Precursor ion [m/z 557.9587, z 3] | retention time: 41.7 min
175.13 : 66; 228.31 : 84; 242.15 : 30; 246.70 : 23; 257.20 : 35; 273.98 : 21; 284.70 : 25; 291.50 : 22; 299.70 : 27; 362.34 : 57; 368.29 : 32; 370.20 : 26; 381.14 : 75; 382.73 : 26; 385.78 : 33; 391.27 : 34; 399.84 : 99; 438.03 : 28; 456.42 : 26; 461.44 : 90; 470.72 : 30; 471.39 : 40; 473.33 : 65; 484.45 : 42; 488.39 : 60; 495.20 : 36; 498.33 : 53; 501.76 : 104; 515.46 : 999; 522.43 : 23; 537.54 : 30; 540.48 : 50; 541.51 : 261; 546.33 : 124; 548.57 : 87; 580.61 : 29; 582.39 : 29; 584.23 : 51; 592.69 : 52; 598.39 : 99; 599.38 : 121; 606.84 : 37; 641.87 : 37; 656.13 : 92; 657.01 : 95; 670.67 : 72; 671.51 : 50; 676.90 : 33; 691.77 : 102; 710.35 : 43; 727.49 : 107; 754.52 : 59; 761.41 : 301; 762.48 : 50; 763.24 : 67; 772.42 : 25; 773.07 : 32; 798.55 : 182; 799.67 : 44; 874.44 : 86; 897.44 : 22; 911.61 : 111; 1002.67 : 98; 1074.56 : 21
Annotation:
- b2, 228.31
- y4, 362.34
- b8^2, 399.84
- b9^2, 456.42
- y5, 461.44
- b4, 471.39
- y9^2, 473.33
- y10^2, 501.76
- y11^2, 537.54
- b5-NH3, 582.39
- y6, 598.39
- b5, 599.38
- b12^2, 656.13
- b13^2, 691.77
- b7, 727.49
- y7, 761.41
- y7 13C, 762.48
- b8, 798.55
- b8 13C, 799.67
- b9, 911.61
- y10, 1002.67
Best hit: RAENQAGAIYHVASGK
Match confidence: 99%
Alternatives: none close
Elemental formula: C71H114N24O23
Precursor mass error: +3.2 ppm
Share of listed intensity explained: 39%

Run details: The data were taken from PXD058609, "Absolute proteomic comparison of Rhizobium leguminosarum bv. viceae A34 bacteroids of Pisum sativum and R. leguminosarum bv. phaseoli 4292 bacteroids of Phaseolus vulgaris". Bacteroid proteomes of near isogenic Rhizobium leguminosarum strains were compared between pea nodules (bv. viciae A34) and common bean nodules (bv. phaseoli 4292). Absolute protein abundance was measured with a Hi3 spike-in standard, using three biological replicates each run three times. Conditions of this sample: material: root nodule bacteroids. Peptides were produced with trypsin as the protease. Recorded with CID fragmentation (instrument: LTQ Orbitrap). The fragment scans are low resolution (about ±0.5 m/z).